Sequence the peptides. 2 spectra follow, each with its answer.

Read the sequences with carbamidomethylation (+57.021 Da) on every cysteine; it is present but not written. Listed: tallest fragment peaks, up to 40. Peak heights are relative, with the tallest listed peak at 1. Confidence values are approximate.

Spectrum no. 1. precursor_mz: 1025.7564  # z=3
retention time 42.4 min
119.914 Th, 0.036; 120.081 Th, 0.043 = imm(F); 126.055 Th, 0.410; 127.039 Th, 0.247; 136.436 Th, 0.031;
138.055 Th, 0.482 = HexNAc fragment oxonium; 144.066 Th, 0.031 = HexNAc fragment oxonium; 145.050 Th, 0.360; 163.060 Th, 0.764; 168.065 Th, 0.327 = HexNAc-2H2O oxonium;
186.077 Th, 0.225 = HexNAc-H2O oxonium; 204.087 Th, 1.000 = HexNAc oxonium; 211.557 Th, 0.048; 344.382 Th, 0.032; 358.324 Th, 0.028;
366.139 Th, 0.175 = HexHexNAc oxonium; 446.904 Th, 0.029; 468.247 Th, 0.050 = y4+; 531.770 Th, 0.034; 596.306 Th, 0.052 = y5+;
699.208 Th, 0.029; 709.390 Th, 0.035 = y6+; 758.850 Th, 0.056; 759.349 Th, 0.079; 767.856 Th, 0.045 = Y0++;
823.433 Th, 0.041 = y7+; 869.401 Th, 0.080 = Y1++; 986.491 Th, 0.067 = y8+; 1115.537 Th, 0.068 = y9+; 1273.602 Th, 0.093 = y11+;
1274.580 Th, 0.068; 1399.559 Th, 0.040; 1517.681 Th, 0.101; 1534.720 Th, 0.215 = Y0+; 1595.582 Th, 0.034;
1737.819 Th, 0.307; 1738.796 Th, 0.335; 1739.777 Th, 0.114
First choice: FN[Glycan:HexNAc2Hex7]GTEYNIQSFSK
Posterior probability: 90%

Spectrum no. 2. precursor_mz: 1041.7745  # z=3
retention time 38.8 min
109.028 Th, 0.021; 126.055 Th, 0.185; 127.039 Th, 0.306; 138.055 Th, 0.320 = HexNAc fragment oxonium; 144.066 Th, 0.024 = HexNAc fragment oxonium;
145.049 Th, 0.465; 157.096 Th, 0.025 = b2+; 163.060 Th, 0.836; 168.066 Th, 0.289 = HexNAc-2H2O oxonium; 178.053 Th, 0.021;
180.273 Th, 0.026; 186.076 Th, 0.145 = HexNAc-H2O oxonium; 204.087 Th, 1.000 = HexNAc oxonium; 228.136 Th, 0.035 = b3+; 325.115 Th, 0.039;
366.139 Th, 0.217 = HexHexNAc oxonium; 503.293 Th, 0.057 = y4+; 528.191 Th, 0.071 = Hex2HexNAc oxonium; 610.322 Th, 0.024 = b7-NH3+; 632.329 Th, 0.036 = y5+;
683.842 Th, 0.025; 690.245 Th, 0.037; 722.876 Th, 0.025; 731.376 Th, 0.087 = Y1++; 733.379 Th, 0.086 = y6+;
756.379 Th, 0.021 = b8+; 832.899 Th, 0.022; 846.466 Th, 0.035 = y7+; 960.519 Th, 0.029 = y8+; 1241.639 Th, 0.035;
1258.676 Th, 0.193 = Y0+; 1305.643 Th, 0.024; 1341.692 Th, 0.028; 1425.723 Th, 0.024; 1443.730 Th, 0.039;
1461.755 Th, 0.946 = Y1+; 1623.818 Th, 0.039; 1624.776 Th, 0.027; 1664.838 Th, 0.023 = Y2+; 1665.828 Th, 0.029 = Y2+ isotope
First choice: GVAAN[Glycan:HexNAc2Hex9]LTETLNR
Posterior probability: 90%

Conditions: Digestion: trypsin. The instrument in this experiment was Q Exactive; ions were fragmented by HCD.